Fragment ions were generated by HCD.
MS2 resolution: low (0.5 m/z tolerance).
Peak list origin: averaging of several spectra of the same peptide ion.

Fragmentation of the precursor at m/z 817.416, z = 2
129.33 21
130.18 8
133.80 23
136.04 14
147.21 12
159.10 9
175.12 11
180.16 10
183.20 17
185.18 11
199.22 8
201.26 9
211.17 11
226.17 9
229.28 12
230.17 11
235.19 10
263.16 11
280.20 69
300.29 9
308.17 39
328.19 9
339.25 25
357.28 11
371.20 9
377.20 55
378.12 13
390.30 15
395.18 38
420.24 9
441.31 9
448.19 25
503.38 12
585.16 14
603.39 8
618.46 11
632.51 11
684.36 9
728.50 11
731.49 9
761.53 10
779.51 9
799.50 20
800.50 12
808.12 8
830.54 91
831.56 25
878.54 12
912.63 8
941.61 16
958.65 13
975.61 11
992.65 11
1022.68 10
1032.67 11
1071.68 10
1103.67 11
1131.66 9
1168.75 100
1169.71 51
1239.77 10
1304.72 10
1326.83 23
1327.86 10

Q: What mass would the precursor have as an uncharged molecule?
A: 1632.817 Da, the result of (m/z minus 1.00728) times 2.

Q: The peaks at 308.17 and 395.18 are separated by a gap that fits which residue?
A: The observed gap, 87.01, agrees with the residue mass of serine (S), 87.03.

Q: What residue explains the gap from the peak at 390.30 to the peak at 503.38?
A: Taking the difference yields 113.08, in agreement with leucine or isoleucine (L/I), residue mass 113.08.

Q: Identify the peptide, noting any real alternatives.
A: C[Carbamidomethyl]FSAPLQPTEISGVK - 0.99

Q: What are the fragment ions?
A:
147.21 → y1
390.30 → y4
503.38 → y5
632.51 → y6
830.54 → y8
958.65 → y9
1071.68 → y10
1168.75 → y11
585.16 → y11²⁺
1239.77 → y12
1326.83 → y13
308.17 → b2
395.18 → b3
1131.66 → b10
229.28 → y2-NH3
941.61 → y9-NH3
377.20 → b3-H2O
448.19 → b4-H2O
280.20 → a2
378.12 → b3-H2O+i
831.56 → y8+i
1169.71 → y11+i
1327.86 → y13+i